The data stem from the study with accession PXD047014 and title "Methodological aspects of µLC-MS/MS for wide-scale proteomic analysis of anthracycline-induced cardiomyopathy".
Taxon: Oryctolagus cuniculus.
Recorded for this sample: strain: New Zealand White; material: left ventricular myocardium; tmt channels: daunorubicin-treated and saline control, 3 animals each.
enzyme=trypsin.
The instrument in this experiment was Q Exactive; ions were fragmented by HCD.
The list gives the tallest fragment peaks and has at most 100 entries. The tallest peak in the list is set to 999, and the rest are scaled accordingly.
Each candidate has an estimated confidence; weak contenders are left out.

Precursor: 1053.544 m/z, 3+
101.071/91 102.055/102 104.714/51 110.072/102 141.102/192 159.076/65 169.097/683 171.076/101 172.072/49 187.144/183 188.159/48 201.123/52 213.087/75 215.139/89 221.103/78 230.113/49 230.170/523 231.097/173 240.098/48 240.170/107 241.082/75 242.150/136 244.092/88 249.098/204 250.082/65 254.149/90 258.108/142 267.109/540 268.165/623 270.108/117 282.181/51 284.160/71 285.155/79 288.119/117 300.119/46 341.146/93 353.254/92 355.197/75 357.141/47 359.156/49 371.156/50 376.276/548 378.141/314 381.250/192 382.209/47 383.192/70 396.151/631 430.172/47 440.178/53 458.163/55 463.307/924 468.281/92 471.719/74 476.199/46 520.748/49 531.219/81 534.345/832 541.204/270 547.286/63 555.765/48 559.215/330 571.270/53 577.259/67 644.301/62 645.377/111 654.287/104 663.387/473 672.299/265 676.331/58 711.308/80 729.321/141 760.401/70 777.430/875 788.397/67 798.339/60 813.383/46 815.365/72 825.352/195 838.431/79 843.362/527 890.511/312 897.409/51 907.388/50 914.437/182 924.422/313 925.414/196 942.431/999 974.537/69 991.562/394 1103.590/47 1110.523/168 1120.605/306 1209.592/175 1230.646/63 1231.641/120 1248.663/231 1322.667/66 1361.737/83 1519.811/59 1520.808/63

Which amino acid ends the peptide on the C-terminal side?
Lysine, K.

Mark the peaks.
y1 376.276
y2 463.307
y3 534.345
y4 663.387
y5 777.430
y6 890.511
y7 991.562
y8 1120.605
y9 1248.663
y10 1361.737
y12 1519.811
b2 267.109
b3 396.151
b4 559.215
b5 672.299
b6 729.321
b7 843.362
b8 942.431
b8²⁺ 471.719
b10 1110.523
b10²⁺ 555.765
b11 1209.592
b12 1322.667
y4-H2O 645.377
y7-NH3 974.537
y9-H2O 1230.646
y9-NH3 1231.641
b2-H2O 249.098
b3-H2O 378.141
b4-H2O 541.204
b5-H2O 654.287
b6-H2O 711.308
b7-H2O 825.352
b8-H2O 924.422
a1 102.055
a4 531.219
a5 644.301
a7 815.365
a8 914.437
internal PA-CO 141.102
internal GT 159.076
internal PA 169.097
internal GN 172.072
internal TL-CO 187.144
internal LS 201.123
internal TE-H2O 213.087
internal TL 215.139
internal QE-CO 230.113
internal TE 231.097
internal QE-H2O 240.098
internal LQ 242.150
internal NE 244.092
internal QE 258.108
internal VPA 268.165
internal TEG-H2O 270.108
internal LGN 285.155
internal TEG 288.119
internal QET-H2O 341.146
internal QET 359.156
internal PAVL 381.250
internal NVPA 382.209
internal HEY 430.172
internal PAVLS 468.281
imm. Q 101.071
imm. H 110.072
whole tag 230.170
y12 13C 1520.808

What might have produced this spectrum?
{"EHEYLGNVPAVLSTEGTLQETLNEASK(+229.16)": 0.99}

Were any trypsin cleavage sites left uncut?
No missed cleavages.